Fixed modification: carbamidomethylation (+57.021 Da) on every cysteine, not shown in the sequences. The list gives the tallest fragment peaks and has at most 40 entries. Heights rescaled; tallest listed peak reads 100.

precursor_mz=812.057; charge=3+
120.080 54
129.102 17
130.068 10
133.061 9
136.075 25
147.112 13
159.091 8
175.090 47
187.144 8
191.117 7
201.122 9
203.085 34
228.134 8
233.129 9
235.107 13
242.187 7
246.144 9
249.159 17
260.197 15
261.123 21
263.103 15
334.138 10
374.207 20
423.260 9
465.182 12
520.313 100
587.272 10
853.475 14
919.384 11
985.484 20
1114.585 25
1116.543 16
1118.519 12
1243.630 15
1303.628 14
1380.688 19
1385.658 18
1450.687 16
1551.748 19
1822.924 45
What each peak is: 147.112 = y1; 260.197 = y2; 423.260 = y3; 520.313 = y4; 853.475 = y7; 1114.585 = y9; 1243.630 = y10; 1380.688 = y11; 1551.748 = y13; 1822.924 = y16; 985.484 = y17²⁺; 1116.543 = y19²⁺; 203.085 = b2; 465.182 = b4; 129.102 = y1-H2O; 242.187 = y2-H2O; 587.272 = b11-H2O²⁺; 175.090 = a2; 233.129 = int. PY-CO; 235.107 = int. FD-CO; 261.123 = int. PY; 263.103 = int. FD; 334.138 = int. AFD; 374.207 = int. LPY; 120.080 = immonium F; 136.075 = immonium Y
Possible peptides:
* MAFDFGTLGNHEFNYGLPYLK: 0.99
Bonds covered: 12 of 20; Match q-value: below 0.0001; Observed mass: 2433.149 Da; Order not fixed by the main ion series: M1-A2, F3-D4, G6-L8, G9-N10, F13-N14, Y15-L17

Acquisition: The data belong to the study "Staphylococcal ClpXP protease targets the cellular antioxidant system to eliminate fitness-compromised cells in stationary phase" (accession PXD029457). The sample was sourced from Staphylococcus aureus. Proteins were subjected to digestion with trypsin. What were the spectra measured on? Orbitrap Fusion Lumos.